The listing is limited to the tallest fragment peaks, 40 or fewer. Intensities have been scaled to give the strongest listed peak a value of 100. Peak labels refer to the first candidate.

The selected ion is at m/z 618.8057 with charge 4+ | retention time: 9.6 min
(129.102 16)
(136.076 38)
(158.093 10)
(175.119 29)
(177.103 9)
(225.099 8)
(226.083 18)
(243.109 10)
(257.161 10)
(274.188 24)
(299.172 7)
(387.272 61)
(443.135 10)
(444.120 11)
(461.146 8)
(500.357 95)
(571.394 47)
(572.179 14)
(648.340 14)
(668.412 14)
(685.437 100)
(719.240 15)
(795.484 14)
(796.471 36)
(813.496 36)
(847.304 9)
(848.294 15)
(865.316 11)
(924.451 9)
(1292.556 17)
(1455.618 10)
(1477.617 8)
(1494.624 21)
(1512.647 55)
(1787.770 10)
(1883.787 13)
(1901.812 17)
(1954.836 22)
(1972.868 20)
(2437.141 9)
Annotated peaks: 136.076 [imm(Y)], 158.093 [y1-NH3], 175.119 [y1], 225.099 [b2-H2O], 226.083 [b2-NH3], 243.109 [b2], 257.161 [y2-NH3], 274.188 [y2], 299.172 [internal NAL], 387.272 [y3], 443.135 [b4-H2O], 444.120 [b4-NH3], 461.146 [b4], 500.357 [y4], 571.394 [y5], 572.179 [b5-NH3], 668.412 [y6-NH3], 685.437 [y6], 719.240 [b6-NH3], 796.471 [y7-NH3], 813.496 [y7], 847.304 [b7-H2O], 848.294 [b7-NH3], 865.316 [b7], 1292.556 [b11], 1455.618 [b12], 1494.624 [b13-H2O], 1512.647 [b13], 1787.770 [b15], 1901.812 [b16], 1954.836 [b17-H2O], 1972.868 [b17]
Rank 1: QNCDQFEKLGEYGFQNALIVR
Est. probability: 0.99
Mods: none
Calculated mass: 2471.1903 Da
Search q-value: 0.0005
Neutral mass: 2471.194 Da

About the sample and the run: A shotgun proteomics data analysis pipeline and database were developed to identify human-infectious virus species from proteomic data. For evaluation, supernatants of Vero cell cultures infected with three Togaviridae (Rio Negro, Sindbis and Pixuna virus) and a negative sample were analysed. Recorded for this sample: strain: Vero; material: cell culture supernatant; extract: SP3 bead-based trypsin digest. The proteins were cleaved with trypsin. Spectra were acquired on Q Exactive.